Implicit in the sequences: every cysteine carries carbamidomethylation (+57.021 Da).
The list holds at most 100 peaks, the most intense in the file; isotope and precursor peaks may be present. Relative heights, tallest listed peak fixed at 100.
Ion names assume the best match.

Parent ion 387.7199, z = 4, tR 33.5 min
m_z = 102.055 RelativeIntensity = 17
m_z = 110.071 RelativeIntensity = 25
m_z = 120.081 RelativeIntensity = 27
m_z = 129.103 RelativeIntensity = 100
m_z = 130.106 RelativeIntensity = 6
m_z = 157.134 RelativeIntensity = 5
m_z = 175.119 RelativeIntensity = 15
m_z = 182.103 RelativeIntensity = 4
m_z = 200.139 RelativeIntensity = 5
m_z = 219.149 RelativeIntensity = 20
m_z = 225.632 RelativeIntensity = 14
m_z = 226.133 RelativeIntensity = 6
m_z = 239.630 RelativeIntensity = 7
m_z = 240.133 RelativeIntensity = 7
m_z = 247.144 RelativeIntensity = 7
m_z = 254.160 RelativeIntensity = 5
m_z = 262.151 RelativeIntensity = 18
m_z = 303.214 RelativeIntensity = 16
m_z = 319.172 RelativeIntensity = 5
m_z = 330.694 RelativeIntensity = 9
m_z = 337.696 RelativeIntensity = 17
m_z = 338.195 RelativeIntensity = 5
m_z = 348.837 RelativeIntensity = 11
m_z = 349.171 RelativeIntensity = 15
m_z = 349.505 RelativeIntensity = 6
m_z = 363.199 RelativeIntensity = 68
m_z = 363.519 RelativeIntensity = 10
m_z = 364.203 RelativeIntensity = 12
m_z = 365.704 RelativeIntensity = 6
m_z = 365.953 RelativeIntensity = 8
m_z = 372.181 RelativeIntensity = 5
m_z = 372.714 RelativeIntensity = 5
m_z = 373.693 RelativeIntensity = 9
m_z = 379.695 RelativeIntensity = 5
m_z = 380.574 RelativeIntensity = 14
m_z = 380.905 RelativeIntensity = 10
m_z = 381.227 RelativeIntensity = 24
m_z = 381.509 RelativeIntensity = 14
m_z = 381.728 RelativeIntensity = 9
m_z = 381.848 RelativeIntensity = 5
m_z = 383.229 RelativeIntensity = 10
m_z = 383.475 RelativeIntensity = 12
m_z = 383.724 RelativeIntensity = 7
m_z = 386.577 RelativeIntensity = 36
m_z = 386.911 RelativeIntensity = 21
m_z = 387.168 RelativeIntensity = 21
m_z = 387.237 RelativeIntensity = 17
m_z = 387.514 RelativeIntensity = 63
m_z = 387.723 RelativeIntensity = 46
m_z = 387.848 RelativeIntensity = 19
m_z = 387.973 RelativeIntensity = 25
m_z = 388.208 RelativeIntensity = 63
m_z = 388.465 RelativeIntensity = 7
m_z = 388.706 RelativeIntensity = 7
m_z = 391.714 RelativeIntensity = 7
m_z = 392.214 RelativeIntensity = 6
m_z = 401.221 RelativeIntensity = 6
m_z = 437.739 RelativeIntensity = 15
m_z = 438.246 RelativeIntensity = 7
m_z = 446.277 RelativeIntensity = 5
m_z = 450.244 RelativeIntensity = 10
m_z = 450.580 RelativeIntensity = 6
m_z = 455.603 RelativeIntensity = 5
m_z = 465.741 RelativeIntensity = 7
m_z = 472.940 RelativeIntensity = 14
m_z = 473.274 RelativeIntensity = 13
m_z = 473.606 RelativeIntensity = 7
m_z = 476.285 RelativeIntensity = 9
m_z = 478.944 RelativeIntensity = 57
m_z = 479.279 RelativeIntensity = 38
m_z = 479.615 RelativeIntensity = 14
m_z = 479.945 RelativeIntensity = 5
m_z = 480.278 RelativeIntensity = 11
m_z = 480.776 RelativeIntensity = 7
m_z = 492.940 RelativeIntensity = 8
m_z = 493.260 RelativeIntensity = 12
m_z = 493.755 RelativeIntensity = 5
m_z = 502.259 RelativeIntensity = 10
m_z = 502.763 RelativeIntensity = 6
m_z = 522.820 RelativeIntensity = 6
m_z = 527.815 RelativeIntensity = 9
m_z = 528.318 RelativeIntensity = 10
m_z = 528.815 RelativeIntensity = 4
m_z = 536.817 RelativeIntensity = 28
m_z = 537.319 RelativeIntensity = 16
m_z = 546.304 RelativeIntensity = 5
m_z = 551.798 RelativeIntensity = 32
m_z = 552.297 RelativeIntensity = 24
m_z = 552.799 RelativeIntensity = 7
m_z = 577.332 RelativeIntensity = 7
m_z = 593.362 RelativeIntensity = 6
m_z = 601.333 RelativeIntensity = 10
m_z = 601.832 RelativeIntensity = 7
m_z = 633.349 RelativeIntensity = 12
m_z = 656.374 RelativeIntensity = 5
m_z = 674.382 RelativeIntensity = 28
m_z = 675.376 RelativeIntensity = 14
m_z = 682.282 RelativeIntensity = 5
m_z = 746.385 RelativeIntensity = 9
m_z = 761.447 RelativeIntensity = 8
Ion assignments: 551.80 [y9^2]; 674.38 [b6]; 120.08 [imm F]; 552.30 [y9^2 iso1]; 337.70 [b6^2]; 102.06 [imm E]; 303.21 [y2]; 437.74 [y7^2]; 175.12 [y1]; 493.26 [y8-18^2]; 502.26 [y8^2]; 528.32 [b5-17]; 450.24 [y11^3]; 601.33 [y10^2]; 373.69 [y6^2]; 746.39 [y6]; 492.94 [y12^3]; 601.83 [y10^2 iso1]; 552.80 [y9^2 iso2]; 401.22 [y10^3]; 450.58 [y11^3 iso1]; 502.76 [y8^2 iso1]; 338.20 [b6^2 iso1]; 493.76 [y8-17^2]; 546.30 [y4]; 656.37 [b6-18]; 446.28 [b4]; 200.14 [b2]
What it could be:
* AKFVVEKAEQDKR (prob. 0.99)
Elemental formula: C68H114N20O21 | Theoretical neutral mass: 1546.8467 Da | Precursor neutral mass: 1546.850 Da | Order not fixed by the main ion series: A8-E9, Q10-D11

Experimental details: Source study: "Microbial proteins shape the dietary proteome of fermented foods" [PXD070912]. The digestion used trypsin. Spectra were acquired by HCD fragmentation; the instrument was Orbitrap Exploris 480.